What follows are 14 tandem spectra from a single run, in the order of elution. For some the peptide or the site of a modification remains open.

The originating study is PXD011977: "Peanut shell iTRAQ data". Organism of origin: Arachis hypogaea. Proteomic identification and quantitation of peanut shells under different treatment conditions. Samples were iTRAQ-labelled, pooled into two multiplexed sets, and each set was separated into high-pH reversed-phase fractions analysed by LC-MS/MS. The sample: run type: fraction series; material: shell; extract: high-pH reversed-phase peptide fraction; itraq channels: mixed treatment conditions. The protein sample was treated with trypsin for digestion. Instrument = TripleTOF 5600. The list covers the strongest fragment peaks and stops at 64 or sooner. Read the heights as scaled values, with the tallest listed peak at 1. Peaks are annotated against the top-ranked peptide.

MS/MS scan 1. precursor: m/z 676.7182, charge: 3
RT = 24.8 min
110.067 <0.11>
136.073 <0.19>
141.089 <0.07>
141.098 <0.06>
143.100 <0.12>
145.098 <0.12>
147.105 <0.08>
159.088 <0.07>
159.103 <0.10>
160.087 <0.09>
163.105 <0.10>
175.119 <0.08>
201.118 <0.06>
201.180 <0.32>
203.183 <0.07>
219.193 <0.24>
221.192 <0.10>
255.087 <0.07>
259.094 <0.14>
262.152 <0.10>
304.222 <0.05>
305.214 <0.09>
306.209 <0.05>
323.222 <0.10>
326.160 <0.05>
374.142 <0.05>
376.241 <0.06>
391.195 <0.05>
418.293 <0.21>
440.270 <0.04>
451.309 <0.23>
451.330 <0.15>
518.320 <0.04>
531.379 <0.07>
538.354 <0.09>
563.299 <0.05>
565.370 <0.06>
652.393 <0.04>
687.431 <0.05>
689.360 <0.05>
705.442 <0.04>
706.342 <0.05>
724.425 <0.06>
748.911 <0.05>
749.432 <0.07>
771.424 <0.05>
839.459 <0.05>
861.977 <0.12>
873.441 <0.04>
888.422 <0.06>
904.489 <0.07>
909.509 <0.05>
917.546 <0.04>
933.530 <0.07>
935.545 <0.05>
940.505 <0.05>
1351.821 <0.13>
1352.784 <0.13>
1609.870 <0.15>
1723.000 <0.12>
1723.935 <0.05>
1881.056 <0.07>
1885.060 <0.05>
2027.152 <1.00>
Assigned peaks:
175.119 → y1
262.152 → y2
305.214 → tag ion
391.195 → y3
418.293 → b1
531.379 → b2
687.431 → b4-18
705.442 → b4
748.911 → y10^2
1609.870 → y11
2027.152 → precursor
Best candidate: (+304.21)-IISSIEQK(+304.21)EESR with an M+1 precursor
Probability: 80%

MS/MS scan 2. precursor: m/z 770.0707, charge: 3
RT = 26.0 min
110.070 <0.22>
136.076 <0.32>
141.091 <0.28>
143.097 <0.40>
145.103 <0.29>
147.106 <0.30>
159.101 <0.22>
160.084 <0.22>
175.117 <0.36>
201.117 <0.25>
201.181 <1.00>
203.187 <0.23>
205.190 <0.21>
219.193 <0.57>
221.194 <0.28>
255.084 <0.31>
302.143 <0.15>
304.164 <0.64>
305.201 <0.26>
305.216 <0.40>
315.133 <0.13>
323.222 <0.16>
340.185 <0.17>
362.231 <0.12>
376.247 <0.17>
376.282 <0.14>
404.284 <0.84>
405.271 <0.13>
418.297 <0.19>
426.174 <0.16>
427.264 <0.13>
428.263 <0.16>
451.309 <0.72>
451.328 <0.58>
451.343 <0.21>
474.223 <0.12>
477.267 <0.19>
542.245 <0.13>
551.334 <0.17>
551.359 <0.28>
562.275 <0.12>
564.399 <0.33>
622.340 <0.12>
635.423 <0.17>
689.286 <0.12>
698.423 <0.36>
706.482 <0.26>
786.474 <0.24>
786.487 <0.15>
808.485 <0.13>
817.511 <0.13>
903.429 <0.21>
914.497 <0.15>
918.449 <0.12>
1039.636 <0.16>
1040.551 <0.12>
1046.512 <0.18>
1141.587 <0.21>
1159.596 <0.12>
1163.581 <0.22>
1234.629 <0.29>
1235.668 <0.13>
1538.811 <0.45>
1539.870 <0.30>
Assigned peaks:
305.216 → tag ion
404.284 → b1
551.359 → b2
564.399 → y2
698.423 → b3
706.482 → y4
817.511 → y5-18
914.497 → b5
1040.551 → b7-18
1141.587 → b8-18
1159.596 → b8
Best candidate: (+304.21)-VFFTN(+0.98)SGTEANEAAIK(+304.21)
Probability: 85%

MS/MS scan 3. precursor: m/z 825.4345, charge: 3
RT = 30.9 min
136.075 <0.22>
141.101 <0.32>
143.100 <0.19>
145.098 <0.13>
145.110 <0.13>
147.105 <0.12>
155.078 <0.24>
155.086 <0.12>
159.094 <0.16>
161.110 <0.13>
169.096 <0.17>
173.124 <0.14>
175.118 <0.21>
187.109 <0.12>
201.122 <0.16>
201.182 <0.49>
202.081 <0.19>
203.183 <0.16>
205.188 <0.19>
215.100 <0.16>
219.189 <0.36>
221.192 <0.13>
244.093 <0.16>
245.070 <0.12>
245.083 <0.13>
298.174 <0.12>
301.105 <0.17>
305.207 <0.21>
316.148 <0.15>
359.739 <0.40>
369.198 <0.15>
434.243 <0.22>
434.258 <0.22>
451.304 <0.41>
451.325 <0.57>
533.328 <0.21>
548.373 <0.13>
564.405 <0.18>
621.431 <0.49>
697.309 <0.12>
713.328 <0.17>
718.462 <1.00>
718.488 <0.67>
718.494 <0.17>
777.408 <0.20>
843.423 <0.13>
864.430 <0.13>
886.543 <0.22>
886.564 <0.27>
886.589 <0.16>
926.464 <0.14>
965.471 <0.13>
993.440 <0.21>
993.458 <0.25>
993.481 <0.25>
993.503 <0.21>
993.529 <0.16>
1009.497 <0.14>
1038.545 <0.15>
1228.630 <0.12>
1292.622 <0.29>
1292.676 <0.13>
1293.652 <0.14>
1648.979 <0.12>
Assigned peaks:
187.109 → a2
215.100 → b2
359.739 → y4^2
451.325 → y1
564.405 → y2
621.431 → y3
718.488 → y4
843.423 → b8
886.564 → y6
926.464 → b9-18
1228.630 → b12-17
Best candidate: VDSNSNLLTTVTVDEPAPGLK(+304.21)
Probability: 90%

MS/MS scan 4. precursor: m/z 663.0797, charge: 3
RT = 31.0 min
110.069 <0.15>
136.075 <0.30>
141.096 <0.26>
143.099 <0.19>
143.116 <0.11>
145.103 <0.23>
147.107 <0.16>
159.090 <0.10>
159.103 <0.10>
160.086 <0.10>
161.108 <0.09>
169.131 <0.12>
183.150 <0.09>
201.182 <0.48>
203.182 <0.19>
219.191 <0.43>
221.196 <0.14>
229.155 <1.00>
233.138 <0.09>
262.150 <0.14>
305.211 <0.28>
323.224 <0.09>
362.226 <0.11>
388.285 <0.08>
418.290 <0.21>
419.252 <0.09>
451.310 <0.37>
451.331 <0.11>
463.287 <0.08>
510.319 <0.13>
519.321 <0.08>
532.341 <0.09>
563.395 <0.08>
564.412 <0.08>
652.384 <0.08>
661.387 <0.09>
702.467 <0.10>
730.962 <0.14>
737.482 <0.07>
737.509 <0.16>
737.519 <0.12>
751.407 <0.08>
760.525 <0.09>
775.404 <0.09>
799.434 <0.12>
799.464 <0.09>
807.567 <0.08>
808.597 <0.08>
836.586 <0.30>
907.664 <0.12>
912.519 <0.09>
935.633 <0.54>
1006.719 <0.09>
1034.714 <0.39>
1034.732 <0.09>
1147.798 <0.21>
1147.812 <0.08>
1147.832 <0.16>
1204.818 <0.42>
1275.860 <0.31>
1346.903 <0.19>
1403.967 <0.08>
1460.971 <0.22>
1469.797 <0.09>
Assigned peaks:
229.155 → y2
305.211 → tag ion
702.467 → b9^2
730.962 → b10^2
737.509 → b1
808.597 → a2
836.586 → b2
907.664 → a3
935.633 → b3
1006.719 → a4
1034.714 → b4
1147.798 → b5
1204.818 → b6
1275.860 → b7
1346.903 → b8
Best candidate: (+304.21)-K(+304.21)VVVLGAAGGIGQPL
Probability: 99%

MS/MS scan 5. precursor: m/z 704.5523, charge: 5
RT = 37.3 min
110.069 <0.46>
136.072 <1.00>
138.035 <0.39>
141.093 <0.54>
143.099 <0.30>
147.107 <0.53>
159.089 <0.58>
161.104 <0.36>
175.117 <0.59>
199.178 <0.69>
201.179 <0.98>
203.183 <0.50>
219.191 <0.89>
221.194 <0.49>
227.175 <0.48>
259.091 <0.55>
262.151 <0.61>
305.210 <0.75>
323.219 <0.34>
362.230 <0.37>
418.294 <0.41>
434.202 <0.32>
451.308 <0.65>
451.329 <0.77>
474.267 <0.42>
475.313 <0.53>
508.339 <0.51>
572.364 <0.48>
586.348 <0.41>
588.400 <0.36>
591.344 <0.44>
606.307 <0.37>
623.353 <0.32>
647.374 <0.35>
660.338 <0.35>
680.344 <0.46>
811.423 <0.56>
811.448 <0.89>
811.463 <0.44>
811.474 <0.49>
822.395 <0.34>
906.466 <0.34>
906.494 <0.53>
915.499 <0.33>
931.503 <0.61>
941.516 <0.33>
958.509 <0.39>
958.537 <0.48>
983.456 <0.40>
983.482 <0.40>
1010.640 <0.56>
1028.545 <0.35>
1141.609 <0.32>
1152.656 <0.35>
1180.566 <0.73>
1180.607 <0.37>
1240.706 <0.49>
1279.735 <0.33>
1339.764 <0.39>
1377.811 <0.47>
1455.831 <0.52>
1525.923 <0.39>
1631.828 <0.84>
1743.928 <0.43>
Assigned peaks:
110.069 → imm. H
159.089 → imm. W
175.117 → y1
305.210 → tag ion
418.294 → b1
474.267 → y4
647.374 → b3
906.494 → b13^2
931.503 → b5
983.482 → y9-18
1028.545 → b6
1141.609 → b7
1180.566 → y22-17^2
1240.706 → b8
1339.764 → b9
Best candidate: (+304.21)-LNDHFPLVVWQTGSGTQSNMNANEVIAN(+0.98)R with an M+1 precursor
Probability: 60%
Alternatives: (+304.21)-LNDHFPLVVWQTGSGTQSNMNANEVIANR with an M+2 precursor 15%

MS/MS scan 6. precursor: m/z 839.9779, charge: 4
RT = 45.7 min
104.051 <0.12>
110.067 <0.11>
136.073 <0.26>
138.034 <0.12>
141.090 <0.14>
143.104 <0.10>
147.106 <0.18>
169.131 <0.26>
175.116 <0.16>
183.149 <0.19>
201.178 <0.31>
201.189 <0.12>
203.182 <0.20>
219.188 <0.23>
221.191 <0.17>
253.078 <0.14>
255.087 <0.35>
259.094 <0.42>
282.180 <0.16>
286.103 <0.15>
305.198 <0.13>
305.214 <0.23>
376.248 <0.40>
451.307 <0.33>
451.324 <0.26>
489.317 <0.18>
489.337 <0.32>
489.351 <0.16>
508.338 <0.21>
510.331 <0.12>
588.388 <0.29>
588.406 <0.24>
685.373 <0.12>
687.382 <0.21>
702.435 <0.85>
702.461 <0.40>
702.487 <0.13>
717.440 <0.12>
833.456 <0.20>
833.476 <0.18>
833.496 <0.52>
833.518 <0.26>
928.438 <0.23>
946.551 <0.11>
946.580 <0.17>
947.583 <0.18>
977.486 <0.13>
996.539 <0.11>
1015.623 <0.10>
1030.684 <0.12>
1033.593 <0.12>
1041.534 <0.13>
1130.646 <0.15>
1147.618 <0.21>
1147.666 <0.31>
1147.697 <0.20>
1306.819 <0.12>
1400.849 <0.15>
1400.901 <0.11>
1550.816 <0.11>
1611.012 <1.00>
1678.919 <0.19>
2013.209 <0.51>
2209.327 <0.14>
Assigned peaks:
104.051 → imm. M
282.180 → int(PIA)
305.214 → tag ion
376.248 → b1
451.324 → y1
489.337 → b2
588.406 → b3
702.435 → b4
833.476 → b5
946.580 → b6
947.583 → b6 isotope
1030.684 → y3
1033.593 → b7
1147.666 → b8
1400.849 → y7
1611.012 → y9
2013.209 → y13
2209.327 → y15
Best candidate: (+304.21)-ALVNMISNPVN(+0.98)STVPIAAEVFK(+304.21)K(+304.21) with an M+1 precursor
Probability: 65%
Alternatives: (+304.21)-ALVNMISN(+0.98)PVNSTVPIAAEVFK(+304.21)K(+304.21) with an M+1 precursor 10%; (+304.21)-ALVNMISN(+0.98)PVN(+0.98)STVPIAAEVFK(+304.21)K(+304.21) 5%

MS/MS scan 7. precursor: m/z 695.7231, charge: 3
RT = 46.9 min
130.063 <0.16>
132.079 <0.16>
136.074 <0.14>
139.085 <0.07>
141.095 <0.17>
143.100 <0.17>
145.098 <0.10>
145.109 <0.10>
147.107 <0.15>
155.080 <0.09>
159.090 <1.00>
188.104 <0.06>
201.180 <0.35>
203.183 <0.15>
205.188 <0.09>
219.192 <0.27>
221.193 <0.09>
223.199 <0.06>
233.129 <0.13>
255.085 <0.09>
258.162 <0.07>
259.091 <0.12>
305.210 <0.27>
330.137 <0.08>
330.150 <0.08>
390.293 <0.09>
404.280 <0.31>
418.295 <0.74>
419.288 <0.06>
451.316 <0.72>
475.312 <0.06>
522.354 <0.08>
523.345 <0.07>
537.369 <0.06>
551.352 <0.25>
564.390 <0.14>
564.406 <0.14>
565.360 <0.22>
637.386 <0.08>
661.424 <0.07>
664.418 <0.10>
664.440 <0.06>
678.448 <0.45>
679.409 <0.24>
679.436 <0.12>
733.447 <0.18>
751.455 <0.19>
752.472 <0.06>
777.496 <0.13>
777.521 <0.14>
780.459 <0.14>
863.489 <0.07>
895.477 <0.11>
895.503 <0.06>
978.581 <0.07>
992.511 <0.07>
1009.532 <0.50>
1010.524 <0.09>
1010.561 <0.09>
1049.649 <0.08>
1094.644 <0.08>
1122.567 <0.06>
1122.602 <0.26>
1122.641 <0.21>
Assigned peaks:
159.090 → imm. W
418.295 → b1
451.316 → y1
537.369 → a2
564.406 → y2
565.360 → b2
661.424 → y3-17
678.448 → y3
679.409 → b3
777.521 → y4
780.459 → b4
895.477 → b5
992.511 → b6-17
1009.532 → b6
1122.602 → b7
Best candidate: (+304.21)-IFNTN(+0.98)NLWVNLK(+304.21)
Probability: 70%
Alternatives: (+304.21)-IFNTNN(+0.98)LWVNLK(+304.21) 30%

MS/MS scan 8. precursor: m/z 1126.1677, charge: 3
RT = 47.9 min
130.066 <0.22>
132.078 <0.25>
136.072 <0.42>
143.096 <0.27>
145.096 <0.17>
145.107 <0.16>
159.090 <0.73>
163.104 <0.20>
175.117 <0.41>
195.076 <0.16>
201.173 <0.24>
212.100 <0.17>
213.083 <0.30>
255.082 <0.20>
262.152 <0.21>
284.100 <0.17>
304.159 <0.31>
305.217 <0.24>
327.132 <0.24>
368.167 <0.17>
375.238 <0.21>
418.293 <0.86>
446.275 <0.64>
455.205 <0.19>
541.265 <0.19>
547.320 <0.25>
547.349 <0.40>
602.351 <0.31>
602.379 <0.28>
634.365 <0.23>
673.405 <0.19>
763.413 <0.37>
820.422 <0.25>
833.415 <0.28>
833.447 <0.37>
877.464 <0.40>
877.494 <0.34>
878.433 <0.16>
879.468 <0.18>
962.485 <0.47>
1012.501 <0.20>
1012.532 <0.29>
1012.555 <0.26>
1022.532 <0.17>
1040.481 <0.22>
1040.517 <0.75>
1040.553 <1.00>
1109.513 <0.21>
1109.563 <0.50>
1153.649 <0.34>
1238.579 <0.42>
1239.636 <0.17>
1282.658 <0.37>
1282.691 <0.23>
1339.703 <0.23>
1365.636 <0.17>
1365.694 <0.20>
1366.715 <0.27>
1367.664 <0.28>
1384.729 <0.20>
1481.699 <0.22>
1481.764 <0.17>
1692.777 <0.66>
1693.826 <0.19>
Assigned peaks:
159.090 → imm. W
175.117 → y1
262.152 → y2
327.132 → int(N(+0.98)PN)
375.238 → y3
418.293 → b1
446.275 → y4
547.349 → b2
602.351 → y6
634.365 → b3
673.405 → y7
763.413 → b4
820.422 → b5
833.415 → y8
877.464 → b6
962.485 → y9
1012.532 → a7
1040.517 → b7
1109.563 → y10
1238.579 → y11
1282.658 → b9
1365.694 → b10-18
1692.777 → y15
Best candidate: (+304.21)-IESEGGYIETWN(+0.98)PNNQ(+0.98)EFEC(+57.02)AGVALSR
Probability: 20%
Alternatives: (+304.21)-LESEGGYIETWN(+0.98)PNNQ(+0.98)EFEC(+57.02)AGVALSR 20%; (+304.21)-IESEGGYIETWN(+0.98)PN(+0.98)NQEFEC(+57.02)AGVALSR 20%; (+304.21)-IESEGGYIETWNPNNQ(+0.98)EFEC(+57.02)AGVALSR with an M+1 precursor 15%

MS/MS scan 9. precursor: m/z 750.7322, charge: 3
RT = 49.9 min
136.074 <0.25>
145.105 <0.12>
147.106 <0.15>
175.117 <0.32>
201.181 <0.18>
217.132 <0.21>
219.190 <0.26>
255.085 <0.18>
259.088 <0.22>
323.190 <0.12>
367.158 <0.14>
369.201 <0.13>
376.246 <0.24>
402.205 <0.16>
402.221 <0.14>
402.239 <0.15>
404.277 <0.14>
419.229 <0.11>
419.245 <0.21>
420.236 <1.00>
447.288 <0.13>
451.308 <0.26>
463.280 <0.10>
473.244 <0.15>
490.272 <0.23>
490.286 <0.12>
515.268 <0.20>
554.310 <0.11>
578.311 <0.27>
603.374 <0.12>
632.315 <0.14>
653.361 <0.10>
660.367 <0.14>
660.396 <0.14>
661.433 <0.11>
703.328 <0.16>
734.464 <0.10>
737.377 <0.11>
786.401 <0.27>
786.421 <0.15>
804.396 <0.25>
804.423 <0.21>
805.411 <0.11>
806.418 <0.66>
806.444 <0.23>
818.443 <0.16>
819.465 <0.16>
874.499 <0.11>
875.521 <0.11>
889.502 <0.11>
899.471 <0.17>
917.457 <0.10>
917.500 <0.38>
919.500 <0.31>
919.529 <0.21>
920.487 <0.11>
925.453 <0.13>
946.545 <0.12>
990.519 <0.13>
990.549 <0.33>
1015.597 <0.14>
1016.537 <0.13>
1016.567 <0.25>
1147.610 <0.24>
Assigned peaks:
175.117 → y1
402.221 → y3-17
419.245 → y3
420.236 → b1
473.244 → y4-17
490.272 → y4
632.315 → b3
786.401 → b5-18
804.396 → b5
818.443 → y8
899.471 → b6-18
917.500 → b6
919.500 → y9
990.549 → y10
1016.567 → b7
1147.610 → b8
Best candidate: (+304.21)-DPN(+0.98)ATIVMLATGTGIAPFR
Probability: 98%

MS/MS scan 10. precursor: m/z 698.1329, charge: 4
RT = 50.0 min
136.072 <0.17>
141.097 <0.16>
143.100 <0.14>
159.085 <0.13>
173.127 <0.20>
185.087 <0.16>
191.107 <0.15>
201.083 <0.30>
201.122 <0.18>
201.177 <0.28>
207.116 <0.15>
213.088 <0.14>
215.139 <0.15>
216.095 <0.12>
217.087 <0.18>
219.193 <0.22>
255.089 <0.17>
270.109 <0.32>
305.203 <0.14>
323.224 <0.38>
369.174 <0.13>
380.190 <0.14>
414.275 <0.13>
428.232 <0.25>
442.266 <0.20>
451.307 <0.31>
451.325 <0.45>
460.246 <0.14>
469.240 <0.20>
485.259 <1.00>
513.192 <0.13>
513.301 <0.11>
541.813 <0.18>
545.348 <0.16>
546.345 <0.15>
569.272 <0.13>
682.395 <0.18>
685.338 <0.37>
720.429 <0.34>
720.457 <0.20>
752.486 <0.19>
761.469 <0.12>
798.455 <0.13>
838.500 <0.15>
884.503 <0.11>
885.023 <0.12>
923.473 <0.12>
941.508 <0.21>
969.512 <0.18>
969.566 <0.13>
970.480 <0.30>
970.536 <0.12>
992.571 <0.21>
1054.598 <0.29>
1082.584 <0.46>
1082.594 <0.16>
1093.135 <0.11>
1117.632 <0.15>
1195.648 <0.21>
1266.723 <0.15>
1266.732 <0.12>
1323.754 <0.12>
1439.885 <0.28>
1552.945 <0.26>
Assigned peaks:
173.127 → a2
201.122 → b2
451.325 → y1
485.259 → b9^2
541.813 → b10^2
969.512 → b9
1082.594 → b10
1266.723 → y8
1323.754 → b12
Best candidate: ISFNSIHGILLQLSSLLDINC(+57.02)K(+304.21)
Probability: 35%

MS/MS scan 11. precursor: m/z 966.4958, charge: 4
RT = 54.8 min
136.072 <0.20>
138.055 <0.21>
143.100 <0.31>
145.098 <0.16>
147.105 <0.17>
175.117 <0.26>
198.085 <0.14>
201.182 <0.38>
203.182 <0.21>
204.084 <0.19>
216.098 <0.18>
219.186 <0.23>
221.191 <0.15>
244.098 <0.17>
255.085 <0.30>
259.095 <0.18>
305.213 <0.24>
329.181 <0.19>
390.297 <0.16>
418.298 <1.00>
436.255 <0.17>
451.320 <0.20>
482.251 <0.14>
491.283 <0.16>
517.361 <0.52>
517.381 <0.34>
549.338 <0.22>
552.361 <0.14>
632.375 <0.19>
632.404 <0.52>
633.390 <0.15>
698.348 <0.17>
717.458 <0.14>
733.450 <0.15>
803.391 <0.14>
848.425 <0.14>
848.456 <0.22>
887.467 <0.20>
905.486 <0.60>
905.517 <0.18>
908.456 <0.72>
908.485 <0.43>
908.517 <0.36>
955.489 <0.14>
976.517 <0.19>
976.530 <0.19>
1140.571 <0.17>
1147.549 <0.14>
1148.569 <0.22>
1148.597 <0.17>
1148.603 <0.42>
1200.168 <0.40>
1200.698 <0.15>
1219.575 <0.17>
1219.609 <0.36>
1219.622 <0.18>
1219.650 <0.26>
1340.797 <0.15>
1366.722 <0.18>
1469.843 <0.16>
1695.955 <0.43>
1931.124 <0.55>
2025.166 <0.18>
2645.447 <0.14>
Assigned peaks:
175.117 → y1
305.213 → tag ion
329.181 → int(LSQ)
390.297 → a1
418.298 → b1
517.361 → b2
632.404 → b3
733.450 → b4
848.456 → b5
887.467 → b6-18
905.486 → b6
976.530 → b7
1148.569 → b9
1219.609 → b10
Best candidate: (+304.21)-LVDTN(+0.98)GAGDAFVGGFLSQLVQEK(+304.21)TIEEC(+57.02)VR with an M+1 precursor
Probability: 75%
Alternatives: (+304.21)-LVDTN(+0.98)GAGDAFVGGFLSQLVQ(+0.98)EK(+304.21)TIEEC(+57.02)VR 5%; (+304.21)-LVDTN(+0.98)GAGDAFVGGFLSQ(+0.98)LVQEK(+304.21)TIEEC(+57.02)VR 5%

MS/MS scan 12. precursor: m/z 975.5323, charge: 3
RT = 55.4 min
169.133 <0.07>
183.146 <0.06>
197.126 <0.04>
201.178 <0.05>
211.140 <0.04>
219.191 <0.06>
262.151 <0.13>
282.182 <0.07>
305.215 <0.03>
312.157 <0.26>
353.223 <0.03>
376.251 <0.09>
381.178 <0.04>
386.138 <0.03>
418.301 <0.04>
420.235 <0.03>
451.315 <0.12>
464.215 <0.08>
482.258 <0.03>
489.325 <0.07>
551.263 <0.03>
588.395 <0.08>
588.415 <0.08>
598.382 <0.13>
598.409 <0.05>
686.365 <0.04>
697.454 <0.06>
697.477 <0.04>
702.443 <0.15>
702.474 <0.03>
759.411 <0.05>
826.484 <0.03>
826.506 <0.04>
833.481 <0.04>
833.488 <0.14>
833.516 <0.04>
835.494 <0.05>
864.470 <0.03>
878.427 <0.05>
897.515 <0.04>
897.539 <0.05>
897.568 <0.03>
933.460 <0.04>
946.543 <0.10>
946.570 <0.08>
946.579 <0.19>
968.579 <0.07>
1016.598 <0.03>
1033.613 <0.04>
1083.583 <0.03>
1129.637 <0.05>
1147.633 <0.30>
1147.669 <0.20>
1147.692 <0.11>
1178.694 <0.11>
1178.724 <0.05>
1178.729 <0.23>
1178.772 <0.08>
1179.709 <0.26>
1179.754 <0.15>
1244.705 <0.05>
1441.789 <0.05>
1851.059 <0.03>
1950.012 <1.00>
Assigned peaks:
282.182 → int(PIA)
305.215 → tag ion
312.157 → int(PVN(+0.98))
376.251 → b1
451.315 → y1
482.258 → int(PIAAE)
489.325 → b2
588.395 → b3
598.382 → y2
697.454 → y3
702.443 → b4
826.506 → y4
833.488 → b5
897.539 → y5
946.570 → b6
968.579 → y6
1033.613 → b7
1129.637 → b8-18
1147.633 → b8
1178.694 → y8
1244.705 → b9
1441.789 → b11-17
Best candidate: (+304.21)-ALVNMISNPVN(+0.98)STVPIAAEVFK(+304.21) with an M+1 precursor
Probability: 75%

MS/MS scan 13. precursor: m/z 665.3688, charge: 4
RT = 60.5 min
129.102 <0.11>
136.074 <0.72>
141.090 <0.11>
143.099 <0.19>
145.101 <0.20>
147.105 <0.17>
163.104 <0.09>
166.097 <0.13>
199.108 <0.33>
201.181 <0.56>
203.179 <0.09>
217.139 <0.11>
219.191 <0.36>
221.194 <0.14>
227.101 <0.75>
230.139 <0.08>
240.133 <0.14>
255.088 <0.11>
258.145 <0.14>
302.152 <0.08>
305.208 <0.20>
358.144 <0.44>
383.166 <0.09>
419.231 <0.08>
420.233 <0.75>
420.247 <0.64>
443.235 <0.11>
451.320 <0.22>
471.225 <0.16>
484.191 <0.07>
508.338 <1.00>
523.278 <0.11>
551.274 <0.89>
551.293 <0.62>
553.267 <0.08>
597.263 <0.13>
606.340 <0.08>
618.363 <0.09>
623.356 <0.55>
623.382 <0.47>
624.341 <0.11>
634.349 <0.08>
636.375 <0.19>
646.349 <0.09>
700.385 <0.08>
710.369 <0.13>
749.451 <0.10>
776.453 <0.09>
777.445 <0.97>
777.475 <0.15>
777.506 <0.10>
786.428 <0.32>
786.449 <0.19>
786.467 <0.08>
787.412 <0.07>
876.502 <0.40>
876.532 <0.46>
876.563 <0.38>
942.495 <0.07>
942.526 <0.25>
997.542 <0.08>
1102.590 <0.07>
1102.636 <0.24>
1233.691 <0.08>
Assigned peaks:
136.074 → imm. Y
227.101 → int(PE)
240.133 → int(IGS-18)
258.145 → int(IGS)
302.152 → int(MIG)
305.208 → tag ion
420.233 → b1
451.320 → y1
471.225 → int(PEMI)
508.338 → y2
523.278 → a2
551.274 → b2
606.340 → y3-17
623.356 → y3
636.375 → a3
646.349 → b3-18
749.451 → a4
777.445 → b4
786.428 → y4
876.502 → b5
942.526 → y6
1102.590 → b7
Best candidate: (+304.21)-N(+0.98)MIIVPEMIGSIIGVYN(+0.98)GK(+304.21)
Probability: 99%

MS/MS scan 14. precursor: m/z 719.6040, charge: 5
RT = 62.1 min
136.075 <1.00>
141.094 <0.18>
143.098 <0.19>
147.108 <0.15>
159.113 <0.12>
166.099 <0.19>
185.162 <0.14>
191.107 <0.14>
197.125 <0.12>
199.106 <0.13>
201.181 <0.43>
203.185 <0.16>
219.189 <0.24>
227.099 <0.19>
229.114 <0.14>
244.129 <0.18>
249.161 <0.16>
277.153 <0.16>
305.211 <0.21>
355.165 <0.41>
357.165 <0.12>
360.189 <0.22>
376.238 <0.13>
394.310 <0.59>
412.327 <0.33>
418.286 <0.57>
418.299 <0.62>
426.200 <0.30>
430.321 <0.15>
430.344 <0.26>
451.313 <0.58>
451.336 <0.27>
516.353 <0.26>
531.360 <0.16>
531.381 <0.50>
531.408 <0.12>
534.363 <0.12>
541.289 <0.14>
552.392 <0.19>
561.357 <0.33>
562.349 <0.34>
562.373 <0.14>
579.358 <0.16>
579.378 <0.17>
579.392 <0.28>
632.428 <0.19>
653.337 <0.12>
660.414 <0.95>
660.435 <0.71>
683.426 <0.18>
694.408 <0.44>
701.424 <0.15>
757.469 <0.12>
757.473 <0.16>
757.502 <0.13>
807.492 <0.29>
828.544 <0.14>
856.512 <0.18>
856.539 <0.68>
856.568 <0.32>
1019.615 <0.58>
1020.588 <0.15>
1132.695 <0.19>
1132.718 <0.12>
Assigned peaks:
136.075 → imm. Y
305.211 → tag ion
418.299 → b1
426.200 → int(QAPE)
451.313 → y1
531.381 → b2
562.349 → y2-17
579.378 → y2
632.428 → a3
660.414 → b3
694.408 → y3
757.473 → b4
807.492 → y4
856.539 → b5
1019.615 → b6
1132.695 → b7
Best candidate: (+304.21)-LLEPVYLVEIQAPEQALGGIYSVLN(+0.98)QK(+304.21)
Probability: 90%